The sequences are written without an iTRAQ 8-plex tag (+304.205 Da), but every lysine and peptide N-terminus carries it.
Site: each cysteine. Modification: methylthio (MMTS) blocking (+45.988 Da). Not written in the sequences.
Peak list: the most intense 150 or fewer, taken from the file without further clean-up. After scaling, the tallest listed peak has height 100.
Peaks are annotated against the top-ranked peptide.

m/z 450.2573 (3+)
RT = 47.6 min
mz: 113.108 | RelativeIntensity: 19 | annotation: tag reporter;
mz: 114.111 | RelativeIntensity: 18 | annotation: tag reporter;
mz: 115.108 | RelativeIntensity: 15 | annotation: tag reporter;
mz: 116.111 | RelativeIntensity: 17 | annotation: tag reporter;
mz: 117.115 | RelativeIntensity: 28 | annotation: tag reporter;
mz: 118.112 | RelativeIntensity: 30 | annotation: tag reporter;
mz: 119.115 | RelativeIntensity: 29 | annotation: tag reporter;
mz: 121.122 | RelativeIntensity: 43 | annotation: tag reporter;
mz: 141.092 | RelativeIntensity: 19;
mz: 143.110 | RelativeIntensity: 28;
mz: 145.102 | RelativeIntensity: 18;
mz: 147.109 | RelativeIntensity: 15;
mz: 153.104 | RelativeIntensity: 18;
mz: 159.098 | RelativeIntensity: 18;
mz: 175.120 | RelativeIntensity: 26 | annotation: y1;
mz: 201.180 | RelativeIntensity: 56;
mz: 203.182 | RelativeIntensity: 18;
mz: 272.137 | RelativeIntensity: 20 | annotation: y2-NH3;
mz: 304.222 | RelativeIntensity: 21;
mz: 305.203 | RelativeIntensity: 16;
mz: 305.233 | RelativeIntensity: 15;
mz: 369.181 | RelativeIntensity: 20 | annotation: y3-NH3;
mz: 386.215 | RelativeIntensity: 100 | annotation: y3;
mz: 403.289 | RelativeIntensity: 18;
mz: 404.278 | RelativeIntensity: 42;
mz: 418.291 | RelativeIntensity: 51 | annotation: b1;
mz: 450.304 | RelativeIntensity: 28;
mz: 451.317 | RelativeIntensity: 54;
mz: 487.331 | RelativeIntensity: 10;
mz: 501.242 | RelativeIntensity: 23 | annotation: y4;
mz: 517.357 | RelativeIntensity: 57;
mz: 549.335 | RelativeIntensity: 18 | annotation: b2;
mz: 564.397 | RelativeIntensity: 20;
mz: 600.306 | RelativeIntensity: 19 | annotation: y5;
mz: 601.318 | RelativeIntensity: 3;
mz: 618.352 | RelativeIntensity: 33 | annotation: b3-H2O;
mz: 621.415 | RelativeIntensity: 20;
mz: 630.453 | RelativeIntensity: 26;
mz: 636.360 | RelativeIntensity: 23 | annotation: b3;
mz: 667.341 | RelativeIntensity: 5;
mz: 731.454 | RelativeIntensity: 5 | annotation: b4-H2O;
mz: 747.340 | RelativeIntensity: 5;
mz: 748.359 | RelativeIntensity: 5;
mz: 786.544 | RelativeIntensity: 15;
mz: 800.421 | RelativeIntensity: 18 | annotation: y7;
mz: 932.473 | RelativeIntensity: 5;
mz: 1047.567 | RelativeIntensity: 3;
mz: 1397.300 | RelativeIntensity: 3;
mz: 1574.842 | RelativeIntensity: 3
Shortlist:
1. IMSIVDPNR - firm, 99%
Mods: only the fixed ones
Formula: C51[13C]7H101N16[15N]O17S
Error: +1.0 ppm
Matched intensity: 50%
Bonds covered: 7 of 8
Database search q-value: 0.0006
Source protein: Alpha-actinin-1 (ACTN1, P12814)
Location: 795-803
Protein's organism: Homo sapiens
Precursor neutral mass: 1347.750 Da
Residues the ladder does not order: P7-N8

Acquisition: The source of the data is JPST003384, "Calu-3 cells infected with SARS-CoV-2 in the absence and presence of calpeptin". This one is from Homo sapiens. Experimental condition: strain: Calu-3; material: cells. Cleavage enzyme: trypsin. Instrument of acquisition: TripleTOF 5600.